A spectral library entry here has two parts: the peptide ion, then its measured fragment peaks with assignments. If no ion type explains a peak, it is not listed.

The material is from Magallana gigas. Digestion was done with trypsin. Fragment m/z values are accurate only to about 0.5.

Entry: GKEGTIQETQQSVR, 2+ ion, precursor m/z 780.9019
315.2 <8> b3+,
361.3 <11> y3+,
455.3 <7> b5-H2O+,
489.3 <11> y4+,
558.3 <5> a6+,
568.3 <13> b6-H2O+,
586.3 <15> b6+,
587.3 <5> b6+ isotope,
617.3 <16> y5+,
618.3 <5> y5+ isotope,
714.3 <13> b7+,
718.4 <35> y6+,
719.4 <14> y6+ isotope,
752.6 <6> y13++,
772.0 <100> precursor-H2O++,
826.5 <5> b8-NH3+,
843.4 <8> b8+,
847.4 <43> y7+,
848.4 <13> y7+ isotope,
944.4 <5> b9+,
957.4 <6> y8-H2O+,
958.4 <10> y8-NH3+,
975.5 <82> y8+,
976.4 <32> y8+ isotope,
1072.4 <8> b10+,
1088.5 <33> y9+,
1089.5 <21> y9+ isotope,
1189.5 <7> y10+,
1190.6 <5> y10+ isotope,
1200.5 <8> b11+,
1246.6 <32> y11+,
1247.6 <17> y11+ isotope,
1375.6 <17> y12+,
1376.7 <11> y12+ isotope,
1386.6 <6> b13+
Estimated confidence: 0.99